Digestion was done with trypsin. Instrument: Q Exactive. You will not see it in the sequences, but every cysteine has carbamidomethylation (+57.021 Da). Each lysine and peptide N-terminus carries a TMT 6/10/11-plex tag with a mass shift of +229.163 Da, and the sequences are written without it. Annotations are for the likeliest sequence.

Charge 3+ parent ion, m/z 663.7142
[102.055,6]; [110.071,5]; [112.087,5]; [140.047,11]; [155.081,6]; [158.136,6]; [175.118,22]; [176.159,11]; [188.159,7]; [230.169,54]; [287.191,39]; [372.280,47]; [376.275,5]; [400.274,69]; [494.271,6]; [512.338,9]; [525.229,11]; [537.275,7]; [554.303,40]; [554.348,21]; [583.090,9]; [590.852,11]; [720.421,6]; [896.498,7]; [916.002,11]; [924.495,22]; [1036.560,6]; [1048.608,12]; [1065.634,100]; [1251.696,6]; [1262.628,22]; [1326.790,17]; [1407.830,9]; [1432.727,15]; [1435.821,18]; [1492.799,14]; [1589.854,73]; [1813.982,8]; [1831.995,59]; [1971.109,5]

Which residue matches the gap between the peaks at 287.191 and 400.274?
A difference of 113.083 is observed; it matches leucine or isoleucine (L/I), residue mass 113.084.

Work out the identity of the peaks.
y1 +R: 175.118
y6: 554.303
y9 +PGK: 1065.634
y11 +GE: 1251.696
y14 +GPS: 1492.799
y15 +P: 1589.854
b1 +G: 287.191
b2 +L: 400.274
b4 +PG: 554.348
b8: 924.495
b11 +PGK: 1435.821
y6-NH3: 537.275
y9-NH3: 1048.608
b6-H2O: 720.421
a2: 372.280
a8: 896.498
a11: 1407.830
PG internal: 155.081
PGK internal: 512.338
PGPSGE internal: 525.229
Imm-E: 102.055
Imm-R-NH3: 112.087
tag ion: 230.169

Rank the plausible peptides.
GLPGPSGEPGKPGPAGR
Confidence: almost certain, 99%

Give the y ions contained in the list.
y1, y6, y9, y11, y14 and y15.

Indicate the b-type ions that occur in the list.
b1, b2, b4, b8 and b11.

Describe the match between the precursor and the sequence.
The error is -0.1 ppm, given a calculated m/z of 663.7142.